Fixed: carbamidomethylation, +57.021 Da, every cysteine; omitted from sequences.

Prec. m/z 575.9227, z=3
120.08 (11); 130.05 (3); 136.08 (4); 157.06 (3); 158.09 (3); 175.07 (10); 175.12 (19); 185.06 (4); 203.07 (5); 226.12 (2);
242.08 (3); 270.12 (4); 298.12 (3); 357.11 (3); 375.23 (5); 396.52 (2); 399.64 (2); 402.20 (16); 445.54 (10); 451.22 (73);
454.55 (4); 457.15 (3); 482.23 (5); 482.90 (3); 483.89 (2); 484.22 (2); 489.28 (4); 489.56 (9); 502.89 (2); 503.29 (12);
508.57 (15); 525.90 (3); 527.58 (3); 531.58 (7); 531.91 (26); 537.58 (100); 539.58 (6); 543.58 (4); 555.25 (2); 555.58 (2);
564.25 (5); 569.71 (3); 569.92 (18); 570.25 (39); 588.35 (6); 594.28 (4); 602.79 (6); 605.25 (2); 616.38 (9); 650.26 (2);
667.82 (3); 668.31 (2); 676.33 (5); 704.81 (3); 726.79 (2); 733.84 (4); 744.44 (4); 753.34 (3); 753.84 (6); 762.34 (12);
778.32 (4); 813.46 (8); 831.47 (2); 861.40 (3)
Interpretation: not identified

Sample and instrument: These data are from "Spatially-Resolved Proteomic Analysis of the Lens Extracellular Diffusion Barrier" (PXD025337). Organism of origin: Bos taurus. The study characterises proteins that may form the extracellular diffusion barrier in the bovine lens. Three regions of the lens cortex, defined by dye penetration, were isolated by laser capture microdissection. Soluble and insoluble protein fractions from each region were compared by quantitative proteomics. Sample conditions: material: lens cortex (laser capture microdissected). Peptides were produced with trypsin as the protease. Mass spectrometer: Q Exactive Plus. Fragmentation method: HCD.